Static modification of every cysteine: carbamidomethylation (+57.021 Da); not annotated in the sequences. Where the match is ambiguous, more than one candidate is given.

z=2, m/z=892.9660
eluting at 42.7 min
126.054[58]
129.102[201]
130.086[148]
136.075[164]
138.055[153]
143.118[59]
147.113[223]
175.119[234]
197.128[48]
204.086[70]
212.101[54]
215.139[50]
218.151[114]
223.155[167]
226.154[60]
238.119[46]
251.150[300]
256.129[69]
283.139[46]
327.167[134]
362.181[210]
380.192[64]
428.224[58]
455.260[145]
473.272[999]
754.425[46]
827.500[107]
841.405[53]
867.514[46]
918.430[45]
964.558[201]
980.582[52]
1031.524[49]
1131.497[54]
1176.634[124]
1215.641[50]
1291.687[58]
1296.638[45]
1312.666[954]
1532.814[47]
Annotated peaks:
147.113  y(1)
218.151  y(2)
473.272  y(5)
918.430  y(9)
1031.524  y(10)
428.224  b(4)
754.425  b(7)
867.514  b(8)
980.582  b(9)
1312.666  b(12)
129.102  y(1)-H2O
130.086  y(1)-NH3
455.260  y(5)-H2O
238.119  int(PGT-H2O)
256.129  int(PGT)
327.167  int(PGTA)
First choice: VRGDINVLLCGDPGTAK, 90%
PTMs: only the fixed ones | Mass error: -4.3 ppm | Explained intensity: 57% | Bond coverage: 7 of 16 | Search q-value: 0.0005 | Source protein: DNA replication licensing factor MCM2 (MCM2, P49736)

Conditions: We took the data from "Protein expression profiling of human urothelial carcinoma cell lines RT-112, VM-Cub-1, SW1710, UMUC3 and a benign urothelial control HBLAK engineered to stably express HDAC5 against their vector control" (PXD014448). The analysed material came from Homo sapiens. The sample: strain: SW1710; material: cultured cells; genotype: empty vector control; health: urothelial carcinoma; medium: DMEM GlutaMAX with 10% fetal calf serum. Proteins were cut into peptides with trypsin. The instrument was Q Exactive, and the fragmentation method was HCD.